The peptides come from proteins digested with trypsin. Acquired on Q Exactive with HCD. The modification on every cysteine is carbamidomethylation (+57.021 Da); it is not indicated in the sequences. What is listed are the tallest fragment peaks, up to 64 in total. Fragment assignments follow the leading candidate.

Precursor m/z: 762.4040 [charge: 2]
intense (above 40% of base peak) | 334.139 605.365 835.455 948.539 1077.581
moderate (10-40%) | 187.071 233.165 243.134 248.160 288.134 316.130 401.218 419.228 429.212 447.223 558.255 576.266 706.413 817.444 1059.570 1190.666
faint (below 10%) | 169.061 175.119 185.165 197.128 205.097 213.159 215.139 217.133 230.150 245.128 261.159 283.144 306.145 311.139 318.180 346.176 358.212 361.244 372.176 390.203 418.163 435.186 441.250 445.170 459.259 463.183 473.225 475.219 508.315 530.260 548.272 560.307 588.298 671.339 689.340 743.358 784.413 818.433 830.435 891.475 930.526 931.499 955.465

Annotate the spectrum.
y2 +TK 248.16, y3 +L 361.24, y4 +F 508.32, y5 +P 605.37, y6 +T 706.41, y7 +E 835.46, y8 +I 948.54, y9 +E 1077.58, y10 +I 1190.67, b2 +EG 187.07, b3 +F 334.14, b4 +I 447.22, b5 +E 576.27, y2-H2O 230.15, y7-H2O 817.44, y7-NH3 818.43, y8-H2O 930.53, y9-H2O 1059.57, b2-H2O 169.06, b3-H2O 316.13, b4-H2O 429.21, b5-H2O 558.26, b6-H2O 671.34, a3 306.15, a4 419.23, a5 548.27, internal LT-H2O 197.13, internal GF 205.10, internal LT 215.14, internal PF-CO 217.13, internal FI-CO 233.17, internal IE 243.13, internal PF 245.13, internal FI 261.16, internal GFI 318.18, internal TPF 346.18, internal PFL 358.21, internal EIE 372.18, internal FIE 390.20, internal TPFL 459.26, internal EIET 473.23, internal ETPF 475.22

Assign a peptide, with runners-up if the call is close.
EGFIEIETPFLTK, probability 0.99

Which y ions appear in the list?
y2, y3, y4, y5, y6, y7, y8, y9 and y10.

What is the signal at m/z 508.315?
At m/z 508.315 the ion is y4, which denotes the last 4 residues (FLTK), charge 1+.

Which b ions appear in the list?
b2, b3, b4 and b5.